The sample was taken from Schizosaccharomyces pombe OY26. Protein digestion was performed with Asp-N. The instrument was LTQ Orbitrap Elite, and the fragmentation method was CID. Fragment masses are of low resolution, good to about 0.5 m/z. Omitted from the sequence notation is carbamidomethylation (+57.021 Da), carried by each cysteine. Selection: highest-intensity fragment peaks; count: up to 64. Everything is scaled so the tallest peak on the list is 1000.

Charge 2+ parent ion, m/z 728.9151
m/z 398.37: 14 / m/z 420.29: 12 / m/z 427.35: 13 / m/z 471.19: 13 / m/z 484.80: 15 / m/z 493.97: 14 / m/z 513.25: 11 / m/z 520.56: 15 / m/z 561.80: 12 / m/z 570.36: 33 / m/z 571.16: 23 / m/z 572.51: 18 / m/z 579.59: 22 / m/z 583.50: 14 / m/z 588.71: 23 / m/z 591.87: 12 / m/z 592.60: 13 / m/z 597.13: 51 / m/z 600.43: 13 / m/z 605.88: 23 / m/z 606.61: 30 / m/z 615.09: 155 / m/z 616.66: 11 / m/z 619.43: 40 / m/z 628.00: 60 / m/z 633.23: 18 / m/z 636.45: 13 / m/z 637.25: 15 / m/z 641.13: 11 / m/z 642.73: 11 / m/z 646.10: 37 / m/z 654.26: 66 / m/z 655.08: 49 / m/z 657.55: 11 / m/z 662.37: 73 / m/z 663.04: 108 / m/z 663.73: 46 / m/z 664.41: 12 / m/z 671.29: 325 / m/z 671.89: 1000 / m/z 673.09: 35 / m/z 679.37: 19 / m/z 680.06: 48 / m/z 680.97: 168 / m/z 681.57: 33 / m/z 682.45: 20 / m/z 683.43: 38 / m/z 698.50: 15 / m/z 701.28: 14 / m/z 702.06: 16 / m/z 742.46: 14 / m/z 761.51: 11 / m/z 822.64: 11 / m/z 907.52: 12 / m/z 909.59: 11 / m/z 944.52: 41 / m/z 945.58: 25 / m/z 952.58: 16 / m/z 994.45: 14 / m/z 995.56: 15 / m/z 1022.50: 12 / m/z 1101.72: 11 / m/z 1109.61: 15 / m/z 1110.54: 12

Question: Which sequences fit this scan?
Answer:
1) DGLARGIREASKAL (prob. 99%)

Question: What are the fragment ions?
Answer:
- y(9), 944.52
- y(13)++, 671.89
- b(6), 570.36
- b(7) +I, 683.43
- y(9) 13C, 945.58

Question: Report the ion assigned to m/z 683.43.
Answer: The peak at m/z 683.43 comes from b(7), that is, the first 7 residues (DGLARGI), charge 1+.

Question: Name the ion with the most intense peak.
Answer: m/z 671.89 is due to y(13)++, that is, the last 13 residues (GLARGIREASKAL), charge 2+.